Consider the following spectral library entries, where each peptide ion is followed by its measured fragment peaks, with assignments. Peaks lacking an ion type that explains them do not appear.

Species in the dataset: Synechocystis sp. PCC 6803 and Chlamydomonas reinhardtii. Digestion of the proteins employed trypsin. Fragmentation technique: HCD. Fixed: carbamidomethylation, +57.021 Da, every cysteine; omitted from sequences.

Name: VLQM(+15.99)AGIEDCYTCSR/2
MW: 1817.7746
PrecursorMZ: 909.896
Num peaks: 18
185.165 37 a2
213.160 17 b2
341.217 32 b3
347.137 11 QM(+15.99)A internal
389.184 13 LQM(+15.99) internal
422.182 24 y3
488.254 11 b4
523.229 25 y4
686.286 12 y5
794.815 27 y13-H2O++
846.320 35 y6
961.347 45 y7
1090.390 91 y8
1203.474 21 y9
1260.495 100 y10
1331.532 82 y11
1414.562 25 y12-CH4SO
1478.570 20 y12
How sure: 0.99